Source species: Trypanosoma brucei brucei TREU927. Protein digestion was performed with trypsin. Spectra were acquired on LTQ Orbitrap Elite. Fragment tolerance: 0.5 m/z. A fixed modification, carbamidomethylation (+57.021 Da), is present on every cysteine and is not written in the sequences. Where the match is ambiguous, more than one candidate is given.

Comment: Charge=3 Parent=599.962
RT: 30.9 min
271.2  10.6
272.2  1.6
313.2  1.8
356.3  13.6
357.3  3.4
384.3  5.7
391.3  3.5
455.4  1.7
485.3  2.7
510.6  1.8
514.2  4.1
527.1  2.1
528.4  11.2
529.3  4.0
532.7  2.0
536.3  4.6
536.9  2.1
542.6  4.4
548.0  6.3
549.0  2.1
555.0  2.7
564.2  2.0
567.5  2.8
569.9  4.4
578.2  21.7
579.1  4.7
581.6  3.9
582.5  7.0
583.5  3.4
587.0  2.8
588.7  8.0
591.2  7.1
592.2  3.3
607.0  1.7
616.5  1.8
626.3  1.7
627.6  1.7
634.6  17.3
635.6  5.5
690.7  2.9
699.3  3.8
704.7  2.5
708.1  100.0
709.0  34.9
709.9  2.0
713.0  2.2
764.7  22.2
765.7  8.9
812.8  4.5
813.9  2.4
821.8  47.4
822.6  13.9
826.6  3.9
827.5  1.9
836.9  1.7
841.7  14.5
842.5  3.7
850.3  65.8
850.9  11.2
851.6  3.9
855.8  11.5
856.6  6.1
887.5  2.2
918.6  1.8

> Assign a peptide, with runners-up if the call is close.
VGNIFIVHCDDHPFK
Confidence: very strong
Not ruled out: none

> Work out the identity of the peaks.
708.1: y11 2+, 850.3: y14 2+, 821.8: y13 2+, 764.7: y12 2+, 578.2: y9 2+ or b10 2+, 634.6: y10 2+, 356.3: a4, 528.4: y4 or y8 2+, 271.2: b3, 384.3: b4, 826.6: b14 2+, 391.3: y3

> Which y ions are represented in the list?
y3, y10, y11, y12, y13 and y14.

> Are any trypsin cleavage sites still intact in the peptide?
Zero.

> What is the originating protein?
Ribosomal protein L30 ferredoxin-like fold domain-containing protein (Tb09.211.0230, Q38ED8), residues 62 to 76.